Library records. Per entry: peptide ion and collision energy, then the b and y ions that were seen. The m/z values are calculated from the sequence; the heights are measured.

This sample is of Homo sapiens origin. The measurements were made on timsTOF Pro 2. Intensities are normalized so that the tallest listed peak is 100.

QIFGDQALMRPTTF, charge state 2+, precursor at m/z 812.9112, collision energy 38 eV
<242.150, 63> "b2"
<267.134, 69> "y2"
<368.182, 12> "y3"
<389.218, 95> "b3"
<446.240, 8> "b4"
<465.234, 53> "y4"
<561.267, 100> "b5"
<621.336, 80> "y5"
<689.325, 23> "b6"
<752.376, 87> "y6"
<760.362, 37> "b7"
<865.460, 47> "y7"
<873.446, 67> "b8"
<936.497, 53> "y8"
<1004.487, 51> "b9"
<1064.556, 49> "y9"
<1160.588, 11> "b10"
<1179.583, 34> "y10"
<1236.604, 98> "y11"
<1383.673, 33> "y12"

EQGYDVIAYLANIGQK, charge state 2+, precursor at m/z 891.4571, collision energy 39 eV
<315.130, 58> "b3"
<332.193, 72> "y3"
<445.277, 47> "y4"
<478.193, 43> "b4"
<559.320, 38> "y5"
<593.220, 28> "b5"
<630.357, 98> "y6"
<692.289, 51> "b6"
<743.441, 62> "y7"
<805.373, 100> "b7"
<906.504, 69> "y8"
<977.541, 96> "y9"
<1039.473, 36> "b9"
<1090.625, 67> "y10"
<1189.694, 42> "y11"
<1223.594, 25> "b11"
<1304.721, 81> "y12"
<1524.806, 42> "y14"

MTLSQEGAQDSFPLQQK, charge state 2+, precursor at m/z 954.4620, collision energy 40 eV
<275.171, 75> "y2"
<403.230, 38> "y3"
<433.212, 72> "b4"
<516.314, 54> "y4"
<561.270, 54> "b5"
<613.367, 100> "y5"
<690.313, 69> "b6"
<760.435, 63> "y6"
<818.371, 73> "b8"
<847.467, 72> "y7"
<946.430, 80> "b9"
<962.494, 87> "y8"
<1061.457, 19> "b10"
<1148.489, 44> "b11"
<1218.611, 34> "y11"
<1295.557, 73> "b12"
<1347.654, 31> "y12"
<1562.745, 58> "y14"

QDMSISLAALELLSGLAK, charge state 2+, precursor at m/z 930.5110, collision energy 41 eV
<375.133, 100> "b3"
<388.255, 42> "y4"
<462.165, 56> "b4"
<475.287, 58> "y5"
<588.372, 50> "y6"
<662.281, 41> "b6"
<701.456, 66> "y7"
<775.365, 19> "b7"
<830.498, 47> "y8"
<846.403, 65> "b8"
<943.582, 16> "y9"
<1014.619, 41> "y10"
<1085.656, 17> "y11"
<1198.741, 60> "y12"
<1285.773, 31> "y13"
<1485.889, 31> "y15"
<1616.929, 30> "y16"

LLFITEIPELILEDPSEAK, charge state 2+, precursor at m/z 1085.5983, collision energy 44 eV
<374.244, 39> "b3"
<487.328, 23> "b4"
<531.277, 22> "y5"
<588.376, 36> "b5"
<646.304, 26> "y6"
<717.418, 15> "b6"
<830.502, 100> "b7"
<888.431, 47> "y8"
<927.555, 21> "b8"
<1001.515, 16> "y9"
<1056.598, 11> "b9"
<1340.694, 28> "y12"
<1453.778, 27> "y13"
<1683.869, 31> "y15"

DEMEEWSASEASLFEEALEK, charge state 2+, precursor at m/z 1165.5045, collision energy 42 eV
<245.077, 37> "b2"
<276.155, 87> "y2"
<389.239, 6> "y3"
<460.277, 21> "y4"
<505.160, 51> "b4"
<589.319, 27> "y5"
<634.202, 39> "b5"
<718.362, 25> "y6"
<820.282, 36> "b6"
<865.430, 52> "y7"
<978.514, 39> "y8"
<1065.383, 13> "b9"
<1065.546, 100> "y9"
<1136.583, 13> "y10"
<1265.463, 58> "b11"
<1265.626, 16> "y11"
<1352.658, 15> "y12"
<1612.647, 31> "b14"

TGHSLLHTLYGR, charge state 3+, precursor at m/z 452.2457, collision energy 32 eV
<232.140, 38> "y2"
<296.135, 34> "b3"
<373.701, 47> "y6^2+"
<383.167, 21> "b4"
<395.204, 44> "y3"
<496.251, 57> "b5"
<508.288, 50> "y4"
<609.336, 100> "y5"
<746.394, 39> "y6"
<859.478, 24> "y7"
<972.562, 29> "y8"
<1059.595, 17> "y9"

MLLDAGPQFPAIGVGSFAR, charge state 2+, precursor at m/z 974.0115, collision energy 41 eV
<245.132, 90> "b2"
<473.243, 46> "b4"
<480.257, 30> "y4"
<537.278, 100> "y5"
<544.280, 34> "b5"
<601.301, 56> "b6"
<636.346, 79> "y6"
<693.368, 45> "y7"
<826.413, 77> "b8"
<973.481, 87> "b9"
<974.542, 56> "y10"
<1254.655, 62> "b12"
<1346.722, 66> "y13"
<1403.743, 11> "y14"
<1589.807, 37> "y16"

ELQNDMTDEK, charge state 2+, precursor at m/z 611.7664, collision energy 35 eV
<276.155, 61> "y2"
<371.193, 49> "b3"
<391.182, 50> "y3"
<492.230, 85> "y4"
<623.271, 100> "y5"
<738.297, 44> "y6"
<852.340, 77> "y7"
<980.399, 17> "y8"

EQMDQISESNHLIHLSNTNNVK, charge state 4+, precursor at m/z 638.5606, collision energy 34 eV
<246.181, 83> "y2"
<258.108, 62> "b2"
<474.267, 79> "y4"
<504.176, 93> "b4"
<513.770, 57> "y9^2+"
<575.315, 45> "y5"
<689.358, 24> "y6"
<776.390, 100> "y7"
<831.881, 50> "b14^2+"
<860.442, 31> "y15^2+"
<889.474, 45> "y8"
<960.500, 38> "y17^2+"
<1026.533, 29> "y9"
<1139.617, 17> "y10"